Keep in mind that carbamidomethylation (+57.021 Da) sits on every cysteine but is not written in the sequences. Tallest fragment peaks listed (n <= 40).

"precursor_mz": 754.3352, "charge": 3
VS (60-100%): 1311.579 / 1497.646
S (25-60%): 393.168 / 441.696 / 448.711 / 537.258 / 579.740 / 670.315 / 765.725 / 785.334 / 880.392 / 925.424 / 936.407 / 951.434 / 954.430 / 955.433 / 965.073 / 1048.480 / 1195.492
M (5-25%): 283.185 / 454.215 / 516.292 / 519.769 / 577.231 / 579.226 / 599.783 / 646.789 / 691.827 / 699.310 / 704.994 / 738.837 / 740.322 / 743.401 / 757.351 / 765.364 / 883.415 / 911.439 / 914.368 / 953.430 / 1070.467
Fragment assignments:
- b14, 1497.646
- y16(2+), 936.407
- b14-18(2+), 740.322
Match: EYPSGADFPHPSDPCRLCR 0.60 or EDDGTFGEYRLFSFVSSASF 0.15 or other 0.25

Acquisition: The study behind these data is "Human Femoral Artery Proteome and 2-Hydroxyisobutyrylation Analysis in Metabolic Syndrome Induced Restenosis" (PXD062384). Source species: Homo sapiens. The proteins underwent trypsin digestion. Mass spectrometer: timsTOF Pro. Fragments with a clear isotope pattern were recalculated as singly charged ions.